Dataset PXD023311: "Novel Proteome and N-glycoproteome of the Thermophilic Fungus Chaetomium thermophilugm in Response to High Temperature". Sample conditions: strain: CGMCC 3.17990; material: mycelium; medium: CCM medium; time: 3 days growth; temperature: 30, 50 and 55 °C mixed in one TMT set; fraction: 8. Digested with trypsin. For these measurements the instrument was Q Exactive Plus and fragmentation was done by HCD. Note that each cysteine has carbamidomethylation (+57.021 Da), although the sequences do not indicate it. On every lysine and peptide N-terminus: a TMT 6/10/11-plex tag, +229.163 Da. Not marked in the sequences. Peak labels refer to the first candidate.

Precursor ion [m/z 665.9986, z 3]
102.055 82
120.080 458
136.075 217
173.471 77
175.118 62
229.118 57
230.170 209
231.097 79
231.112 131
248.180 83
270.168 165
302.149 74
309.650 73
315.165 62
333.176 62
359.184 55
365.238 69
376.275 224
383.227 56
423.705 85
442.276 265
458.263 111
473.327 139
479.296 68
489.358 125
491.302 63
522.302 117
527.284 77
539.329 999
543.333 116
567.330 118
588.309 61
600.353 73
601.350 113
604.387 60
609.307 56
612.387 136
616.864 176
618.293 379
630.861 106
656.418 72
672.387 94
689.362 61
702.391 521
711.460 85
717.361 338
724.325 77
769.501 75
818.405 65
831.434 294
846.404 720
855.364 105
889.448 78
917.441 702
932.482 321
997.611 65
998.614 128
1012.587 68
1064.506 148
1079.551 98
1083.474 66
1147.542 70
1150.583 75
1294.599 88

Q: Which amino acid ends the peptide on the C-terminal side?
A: Arginine, written R.

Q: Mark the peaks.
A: 539.329 (y5); 846.404 (b5); 917.441 (b6); 702.391 (y6); 120.080 (imm. F); 618.293 (b3); 717.361 (b4); 932.482 (y8); 831.434 (y7); 442.276 (y4); 136.075 (imm. Y); 230.170 (tag ion); 270.168 (y5 2+); 1064.506 (b7); 522.302 (y5-NH3); 458.263 (b2); 1079.551 (y9); 1294.599 (b9); 102.055 (imm. E); 231.097 (internal TE); 889.448 (a6); 1150.583 (y10); 1147.542 (b8-H2O); 818.405 (a5); 175.118 (y1); 689.362 (a4); 229.118 (internal VE)

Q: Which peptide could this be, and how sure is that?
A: {"PMCVEAFTEYPPLGR": 0.99}